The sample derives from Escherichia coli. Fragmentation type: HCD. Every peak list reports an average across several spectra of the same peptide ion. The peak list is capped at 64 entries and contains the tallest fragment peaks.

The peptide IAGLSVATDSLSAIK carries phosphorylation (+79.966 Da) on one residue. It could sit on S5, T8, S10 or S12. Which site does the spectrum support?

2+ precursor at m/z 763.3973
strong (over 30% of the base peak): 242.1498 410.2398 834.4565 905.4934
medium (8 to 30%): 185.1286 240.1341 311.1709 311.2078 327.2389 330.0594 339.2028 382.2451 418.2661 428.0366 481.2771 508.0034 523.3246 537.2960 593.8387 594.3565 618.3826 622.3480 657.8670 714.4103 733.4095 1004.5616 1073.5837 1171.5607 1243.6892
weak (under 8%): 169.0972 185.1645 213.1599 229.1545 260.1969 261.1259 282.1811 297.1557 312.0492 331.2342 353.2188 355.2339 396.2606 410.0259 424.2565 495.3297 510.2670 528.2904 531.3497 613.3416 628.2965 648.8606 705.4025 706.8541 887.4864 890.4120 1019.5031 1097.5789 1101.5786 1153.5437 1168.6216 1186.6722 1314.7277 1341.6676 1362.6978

Agreement with y8 at 834.4565, y9 at 905.4934 and y10 at 1004.5616 is found for S5 but not for T8. On the basis of y8 at 834.4565, y9 at 905.4934 and y10 at 1004.5616, the site that fits is S5, not S10. Placement on S5 fits y8 at 834.4565, y9 at 905.4934 and y10 at 1004.5616; placement on S12 does not. It sits on S5: IAGLS[+79.9663]VATDSLSAIK.

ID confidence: 0.99
Marked peaks: 185.1286 = b2; 242.1498 = b3; 260.1969 = y2; 327.2389 = a4; 331.2342 = y3; 355.2339 = b4; 418.2661 = y4; 424.2565 = b5-H3PO4; 523.3246 = b6-H3PO4; 531.3497 = y5; 537.2960 = y11-H3PO4++; 593.8387 = y12-H3PO4++; 594.3565 = b7-H3PO4; 618.3826 = y6; 622.3480 = y13-H3PO4++; 657.8670 = y14-H3PO4++; 706.8541 = y14++; 714.4103 = precursor-H3PO4++; 733.4095 = y7; 834.4565 = y8; 887.4864 = y9-H2O; 905.4934 = y9; 1004.5616 = y10; 1073.5837 = y11-H3PO4; 1097.5789 = b12-H3PO4; 1153.5437 = y11-H2O; 1168.6216 = b13-H3PO4; 1171.5607 = y11; 1186.6722 = y12-H3PO4; 1243.6892 = y13-H3PO4; 1314.7277 = y14-H3PO4; 1341.6676 = y13